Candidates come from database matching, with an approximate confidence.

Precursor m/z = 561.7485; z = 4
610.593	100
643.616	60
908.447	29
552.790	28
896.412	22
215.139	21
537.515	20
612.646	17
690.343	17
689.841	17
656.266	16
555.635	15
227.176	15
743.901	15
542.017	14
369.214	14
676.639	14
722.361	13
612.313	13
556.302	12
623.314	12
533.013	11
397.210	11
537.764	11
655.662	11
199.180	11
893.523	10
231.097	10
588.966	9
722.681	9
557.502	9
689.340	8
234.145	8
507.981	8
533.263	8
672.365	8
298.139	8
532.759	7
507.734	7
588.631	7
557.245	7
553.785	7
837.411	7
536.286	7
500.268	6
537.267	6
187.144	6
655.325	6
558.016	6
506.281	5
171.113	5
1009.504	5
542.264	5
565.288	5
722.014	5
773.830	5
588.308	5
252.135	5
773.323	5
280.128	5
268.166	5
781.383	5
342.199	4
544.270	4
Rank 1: ESVVFHAYGGSMEDEKEDSK
ID confidence: 90%
Also possible: n/a
Calculated mass: 2242.9688 Da
Precursor mass error: -1.8 ppm
Share of listed intensity explained: 33%
Stretches of unproven order: E1-S2, F5-H6, A7-Y8, G9-D18, S19-K20
Peak annotations: [(610.593, "y(16) 3+"), (643.616, "y(17) 3+"), (656.266, "y(12) 2+"), (676.639, "y(18) 3+"), (397.210, "b(4)-H2O"), (231.097, "y(4)-NH3 2+"), (234.145, "y(2)"), (507.981, "y(18) 4+ isotope"), (298.139, "b(3)-H2O"), (507.734, "y(18) 4+"), (557.245, "parent-H2O 4+"), (773.830, "y(14) 2+ isotope"), (773.323, "y(14) 2+")]

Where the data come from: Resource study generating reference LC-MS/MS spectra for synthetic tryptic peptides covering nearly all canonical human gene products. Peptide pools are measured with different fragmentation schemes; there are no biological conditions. Acquired with HCD fragmentation. Sample: chemically synthesised peptides.